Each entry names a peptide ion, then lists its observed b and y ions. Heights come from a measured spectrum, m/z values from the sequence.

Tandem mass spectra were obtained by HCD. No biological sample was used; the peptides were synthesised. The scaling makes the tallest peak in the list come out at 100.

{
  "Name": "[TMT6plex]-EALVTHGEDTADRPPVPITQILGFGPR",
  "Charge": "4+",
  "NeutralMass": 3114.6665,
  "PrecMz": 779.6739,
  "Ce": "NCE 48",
  "x": [175.119, 272.172, 329.193, 359.213, 430.250, 469.269, 476.262, 533.283, 533.790, 543.334, 574.627, 591.304, 642.402, 646.367, 743.450, 746.438, 759.451, 824.488, 887.510, 968.044, 988.557, 1101.641, 1118.590, 1198.694, 1394.815, 1491.868],
  "y": [7, 6, 5, 36, 80, 5, 3, 11, 4, 100, 2, 6, 49, 11, 27, 2, 6, 6, 4, 3, 10, 2, 3, 16, 3, 9],
  "label": ["y1+", "y2+", "y3+", "b1+", "b2+", "b7++", "y4+", "y5+", "b8++", "b3+", "b14+++", "b9++", "b4+", "y6+", "b5+", "y14++", "y7+", "y15++", "y8+", "y18++", "y9+", "y10+", "y21++", "y11+", "y13+", "y14+"]
}

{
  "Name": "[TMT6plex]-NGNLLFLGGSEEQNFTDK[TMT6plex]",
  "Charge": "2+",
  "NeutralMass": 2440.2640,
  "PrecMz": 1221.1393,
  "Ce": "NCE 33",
  "x": [344.213, 376.276, 491.303, 515.278, 592.350, 628.362, 739.419, 741.446, 853.462, 888.514, 981.520, 1001.598, 1058.620, 1110.563, 1331.716, 1383.659, 1440.680, 1553.765, 1700.833],
  "y": [13, 100, 28, 42, 19, 59, 19, 73, 13, 68, 15, 37, 16, 16, 10, 10, 40, 19, 20],
  "label": ["b1+", "y1+", "y2+", "b3+", "y3+", "b4+", "y4+", "b5+", "y5+", "b6+", "y6+", "b7+", "b8+", "y7+", "b11+", "y10+", "y11+", "y12+", "y13+"]
}

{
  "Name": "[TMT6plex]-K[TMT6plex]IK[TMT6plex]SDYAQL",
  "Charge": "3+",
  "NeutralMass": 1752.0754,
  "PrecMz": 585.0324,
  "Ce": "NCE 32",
  "x": [132.102, 260.160, 294.218, 331.198, 350.760, 529.389, 572.905, 630.418, 711.950, 747.468, 811.498],
  "y": [35, 29, 18, 6, 6, 18, 6, 76, 35, 100, 47],
  "label": ["y1+", "y2+", "b1++", "y3+", "b2++", "b3++", "b4++", "b5++", "b6++", "b7++", "b8++"]
}

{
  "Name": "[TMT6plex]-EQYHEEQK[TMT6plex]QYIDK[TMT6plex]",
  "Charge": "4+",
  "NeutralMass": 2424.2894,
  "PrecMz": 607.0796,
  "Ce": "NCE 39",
  "x": [359.213, 376.276, 394.200, 458.722, 487.271, 491.303, 510.937, 523.243, 553.623, 587.272, 592.661, 604.387, 626.887, 650.335, 684.014, 690.916, 755.438, 767.450, 787.394, 819.959, 895.509, 916.436, 1045.479],
  "y": [20, 95, 52, 48, 77, 55, 40, 30, 38, 15, 10, 45, 20, 100, 5, 18, 32, 27, 15, 32, 10, 5, 5],
  "label": ["b1+", "y1+", "b4++", "b5++", "b2+", "y2+", "b8+++", "b6++", "b9+++", "b7++", "y10+++", "y3+", "y6++", "b3+", "b12+++", "y7++", "y8++", "y4+", "b4+", "y9++", "y5+", "b5+", "b6+"]
}

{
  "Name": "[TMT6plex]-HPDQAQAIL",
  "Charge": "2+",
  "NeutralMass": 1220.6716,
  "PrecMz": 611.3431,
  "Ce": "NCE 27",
  "x": [245.186, 354.187, 367.229, 389.706, 453.735, 489.254, 545.796, 579.309, 707.367, 778.405, 906.463, 977.500],
  "y": [4, 2, 3, 4, 44, 100, 9, 1, 1, 3, 2, 5],
  "label": ["y2+", "b4++", "b1+", "b5++", "b6++", "b7++", "b8++", "b3+", "b4+", "b5+", "b6+", "b7+"]
}

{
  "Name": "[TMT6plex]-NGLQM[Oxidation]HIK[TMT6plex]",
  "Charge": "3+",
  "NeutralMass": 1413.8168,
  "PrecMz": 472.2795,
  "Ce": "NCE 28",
  "x": [313.713, 376.276, 387.231, 401.235, 463.739, 489.360, 514.319, 520.281, 536.313, 626.419, 642.377, 773.454, 789.413, 926.472],
  "y": [34, 100, 12, 9, 51, 77, 28, 16, 2, 31, 36, 3, 18, 2],
  "label": ["y3++", "y1+", "y4++", "b2+", "b6++", "y2+", "b3+", "b7++", "y7++", "y3+", "b4+", "y4+", "b5+", "b6+"]
}

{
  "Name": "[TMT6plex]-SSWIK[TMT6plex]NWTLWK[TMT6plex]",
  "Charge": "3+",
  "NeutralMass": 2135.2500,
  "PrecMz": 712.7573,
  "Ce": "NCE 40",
  "x": [317.202, 376.276, 404.234, 530.831, 562.355, 587.853, 590.314, 675.439, 680.893, 703.398, 717.437, 731.416, 773.979, 776.487, 787.958, 867.019, 880.998, 910.535, 962.566, 1060.656, 1076.609, 1174.698, 1360.778, 1433.867, 1461.825, 1546.951, 1574.910],
  "y": [31, 93, 50, 34, 100, 59, 70, 65, 40, 48, 39, 53, 18, 59, 22, 9, 7, 10, 30, 9, 31, 13, 4, 5, 4, 2, 2],
  "label": ["b1+", "y1+", "b2+", "b5++", "y2+", "b6++", "b3+", "y3+", "b7++", "b4+", "y7++", "b8++", "y8++", "y4+", "b9++", "y9++", "b10++", "y10++", "y5+", "b5+", "y6+", "b6+", "b7+", "y7+", "b8+", "y8+", "b9+"]
}

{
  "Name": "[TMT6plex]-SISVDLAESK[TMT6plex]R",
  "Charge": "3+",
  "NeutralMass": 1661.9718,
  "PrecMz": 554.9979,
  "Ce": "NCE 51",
  "x": [175.119, 310.208, 317.202, 410.248, 430.286, 466.790, 517.318, 616.387, 731.414, 748.451, 819.489, 844.498, 915.535, 932.573, 1047.600, 1146.668, 1233.700],
  "y": [68, 6, 81, 2, 49, 8, 77, 16, 100, 4, 6, 8, 10, 8, 4, 3, 4],
  "label": ["y1+", "y3++", "b1+", "y5++", "b2+", "y6++", "b3+", "b4+", "b5+", "y4+", "y5+", "b6+", "b7+", "y6+", "y7+", "y8+", "y9+"]
}

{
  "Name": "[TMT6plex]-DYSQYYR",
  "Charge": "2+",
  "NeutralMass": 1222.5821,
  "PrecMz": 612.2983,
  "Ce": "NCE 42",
  "x": [175.119, 338.182, 345.197, 501.246, 508.260, 595.292, 716.336, 723.351, 879.400, 886.414],
  "y": [100, 12, 15, 3, 9, 16, 3, 26, 17, 11],
  "label": ["y1+", "y2+", "b1+", "y3+", "b2+", "b3+", "y5+", "b4+", "y6+", "b5+"]
}

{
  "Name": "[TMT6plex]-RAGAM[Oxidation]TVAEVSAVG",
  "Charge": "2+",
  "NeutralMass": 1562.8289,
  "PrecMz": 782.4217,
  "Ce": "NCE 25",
  "x": [175.108, 333.177, 466.763, 502.281, 566.803, 616.337, 659.853, 695.372, 731.393, 744.906, 932.518, 1132.598, 1231.667, 1389.736],
  "y": [5, 2, 3, 3, 22, 33, 43, 89, 4, 100, 3, 4, 7, 6],
  "label": ["y2+", "y4+", "b7++", "b8++", "b9++", "b10++", "b11++", "b12++", "y8+", "b13++", "b7+", "b9+", "b10+", "b12+"]
}

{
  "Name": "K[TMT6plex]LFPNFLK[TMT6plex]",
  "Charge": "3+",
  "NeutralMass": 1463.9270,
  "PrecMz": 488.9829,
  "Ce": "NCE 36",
  "x": [376.276, 415.260, 424.266, 471.349, 489.360, 618.418, 636.428, 750.471, 829.513, 847.524],
  "y": [76, 2, 7, 65, 100, 55, 32, 22, 6, 11],
  "label": ["y1+", "b5++", "y5++", "b2+", "y2+", "b3+", "y3+", "y4+", "b5+", "y5+"]
}

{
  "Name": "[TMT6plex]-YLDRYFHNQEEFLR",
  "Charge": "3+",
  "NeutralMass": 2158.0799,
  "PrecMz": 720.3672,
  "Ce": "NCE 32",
  "x": [175.119, 288.203, 389.226, 393.234, 435.271, 536.762, 544.292, 564.314, 612.822, 621.345, 669.843, 693.357, 733.873, 769.879, 798.394, 821.415, 862.915, 883.934, 935.458, 936.449, 992.991, 1072.517],
  "y": [100, 5, 19, 10, 30, 12, 10, 20, 21, 47, 18, 11, 17, 56, 27, 9, 50, 12, 21, 51, 33, 9],
  "label": ["y1+", "y2+", "b4++", "b1+", "y3+", "y8++", "b6++", "y4+", "b7++", "b3+", "b8++", "y5+", "b9++", "y11++", "b10++", "y6+", "b11++", "y13++", "y7+", "b12++", "b13++", "y8+"]
}

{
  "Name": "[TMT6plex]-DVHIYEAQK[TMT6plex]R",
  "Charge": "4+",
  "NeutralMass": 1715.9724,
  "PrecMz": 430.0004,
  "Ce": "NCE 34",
  "x": [175.119, 291.166, 345.197, 347.708, 366.240, 425.245, 429.240, 430.761, 444.266, 458.268, 493.761, 512.293, 568.835, 581.324, 637.364, 694.409],
  "y": [8, 29, 32, 5, 14, 14, 2, 25, 40, 9, 3, 100, 59, 27, 3, 1],
  "label": ["y1+", "b3++", "b1+", "b4++", "y4++", "y8+++", "b5++", "y5++", "b2+", "y9+++", "b6++", "y6++", "y7++", "b3+", "y8++", "b4+"]
}

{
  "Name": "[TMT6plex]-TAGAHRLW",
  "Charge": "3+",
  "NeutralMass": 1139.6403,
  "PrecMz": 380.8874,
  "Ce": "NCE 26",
  "x": [205.097, 306.174, 318.181, 331.218, 334.190, 341.693, 370.204, 402.255, 405.722, 412.240, 459.276, 468.782, 474.282, 530.314, 611.341, 667.372, 682.378, 739.400, 810.437],
  "y": [14, 62, 6, 22, 7, 11, 9, 25, 3, 55, 100, 17, 50, 64, 72, 3, 11, 11, 7],
  "label": ["y1+", "y4++", "y2+", "b1+", "b5++", "y5++", "y6++", "b2+", "y7++", "b6++", "b3+", "b7++", "y3+", "b4+", "y4+", "b5+", "y5+", "y6+", "y7+"]
}